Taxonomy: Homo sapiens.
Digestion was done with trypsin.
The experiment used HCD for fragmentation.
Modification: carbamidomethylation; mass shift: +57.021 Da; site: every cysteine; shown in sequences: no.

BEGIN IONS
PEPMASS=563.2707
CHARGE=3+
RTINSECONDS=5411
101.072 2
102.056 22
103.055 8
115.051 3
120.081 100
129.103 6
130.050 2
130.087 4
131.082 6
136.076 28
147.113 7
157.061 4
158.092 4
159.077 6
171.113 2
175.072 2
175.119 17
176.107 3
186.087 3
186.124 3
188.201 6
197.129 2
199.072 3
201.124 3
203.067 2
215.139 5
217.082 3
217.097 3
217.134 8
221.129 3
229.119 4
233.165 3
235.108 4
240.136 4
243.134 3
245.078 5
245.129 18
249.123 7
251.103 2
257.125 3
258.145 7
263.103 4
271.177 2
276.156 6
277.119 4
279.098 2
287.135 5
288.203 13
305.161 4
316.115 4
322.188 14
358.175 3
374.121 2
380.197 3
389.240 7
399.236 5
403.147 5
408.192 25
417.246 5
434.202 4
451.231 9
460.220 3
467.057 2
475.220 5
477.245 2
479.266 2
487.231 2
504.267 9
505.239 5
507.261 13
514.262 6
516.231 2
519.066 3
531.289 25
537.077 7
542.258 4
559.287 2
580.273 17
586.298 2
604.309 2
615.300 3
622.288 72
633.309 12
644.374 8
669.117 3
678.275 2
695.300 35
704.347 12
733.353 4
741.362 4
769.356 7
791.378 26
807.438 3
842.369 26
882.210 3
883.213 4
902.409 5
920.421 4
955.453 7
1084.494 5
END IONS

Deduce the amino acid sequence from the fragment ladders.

For the precursor at m/z 563.2707 in charge state 3+, the neutral mass is 1686.790 Da.

Take water plus a proton (19.018) as the start and read the y series from the C-terminus:
y1 175.119: +156.101 = R
y2 322.188: +147.069 = F
y3 451.231: +129.043 = E
y4 580.273: +129.042 = E
y5 695.300: +115.027 = D
y6 842.369: +147.069 = F
y7 955.453: +113.084 = L/I
y8 1084.494: +129.041 = E
What remains between the final y ion and the whole peptide (MH+)? 603.30 = a gap of unknown composition

We read the b series from the N-terminus, starting from a proton (1.007):
b2 249.123: +248.116 = a mass that would fit F + T
b4 434.202: +185.079 = a mass that would fit A + N, or G + Q
b5 505.239: +71.037 = A
b6 604.309: +99.070 = V
b7 733.353: +129.044 = E

From these steps alone: <gap 248.116><gap 185.079>AVELFDEEFR. Any L could be I.

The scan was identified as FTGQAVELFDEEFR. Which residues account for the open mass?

248.116 Da is FT, whose residues add up to 248.116.
185.079 Da is GQ, whose residues add up to 185.080.
Whole peptide: calculated 1686.789 Da, measured 1686.790.

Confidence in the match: 99%
Assignments:
  101.072 immonium Q
  102.056 immonium E
  120.081 immonium F
  158.092 y1-NH3
  175.119 y1
  221.129 a2
  249.123 b2
  257.125 GQA internal
  287.135 TGQ internal
  305.161 y2-NH3
  322.188 y2
  358.175 TGQA internal
  374.121 DEE internal
  434.202 b4
  451.231 y3
  477.245 a5
  487.231 b5-H2O
  505.239 b5
  580.273 y4
  586.298 b6-H2O
  604.309 b6
  678.275 y5-NH3
  695.300 y5
  733.353 b7
  842.369 y6
  955.453 y7
  1084.494 y8